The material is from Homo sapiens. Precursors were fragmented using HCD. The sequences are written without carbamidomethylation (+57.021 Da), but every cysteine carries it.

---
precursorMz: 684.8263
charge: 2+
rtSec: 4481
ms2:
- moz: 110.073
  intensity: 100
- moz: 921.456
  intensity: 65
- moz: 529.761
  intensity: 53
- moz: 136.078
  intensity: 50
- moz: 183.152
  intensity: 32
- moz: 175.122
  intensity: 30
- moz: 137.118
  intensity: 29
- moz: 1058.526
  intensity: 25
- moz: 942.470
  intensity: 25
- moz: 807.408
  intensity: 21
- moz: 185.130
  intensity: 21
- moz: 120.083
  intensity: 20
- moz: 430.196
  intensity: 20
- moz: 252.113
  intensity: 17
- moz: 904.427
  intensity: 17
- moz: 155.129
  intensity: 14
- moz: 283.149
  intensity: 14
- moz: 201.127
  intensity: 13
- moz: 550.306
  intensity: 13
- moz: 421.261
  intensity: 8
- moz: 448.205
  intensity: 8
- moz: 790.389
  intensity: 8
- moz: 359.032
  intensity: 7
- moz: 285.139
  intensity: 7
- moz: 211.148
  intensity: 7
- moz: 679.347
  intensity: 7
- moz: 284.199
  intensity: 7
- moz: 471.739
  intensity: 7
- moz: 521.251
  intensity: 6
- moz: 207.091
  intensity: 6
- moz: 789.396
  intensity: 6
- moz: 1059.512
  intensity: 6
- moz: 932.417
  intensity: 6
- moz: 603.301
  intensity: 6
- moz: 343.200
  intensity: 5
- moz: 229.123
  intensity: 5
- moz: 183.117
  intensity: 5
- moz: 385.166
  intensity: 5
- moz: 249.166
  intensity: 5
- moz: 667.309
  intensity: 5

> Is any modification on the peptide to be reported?
No, none.

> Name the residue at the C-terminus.
R, that is, arginine.

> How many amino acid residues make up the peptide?
It contains 10 residues.

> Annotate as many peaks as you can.
175.122 y1 +R
421.261 y3 +FV
550.306 y4 +E
679.347 y5 +E
807.408 y6 +Q
921.456 y7 +N
1058.526 y8 +H
529.761 y8++
603.301 y9++ +F
448.205 b3 +YFH
789.396 y6-H2O
790.389 y6-NH3
904.427 y7-NH3
521.251 y8-NH3++
430.196 b3-H2O
283.149 a2
252.113 int(HN)
285.139 int(FH)
110.073 imm. H
120.083 imm. F
136.078 imm. Y

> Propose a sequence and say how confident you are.
YFHNQEEFVR, confident, 99%

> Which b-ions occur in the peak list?
b3.

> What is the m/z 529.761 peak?
The identity of the m/z 529.761 peak is y8++: the last 8 residues (HNQEEFVR), charge 2+.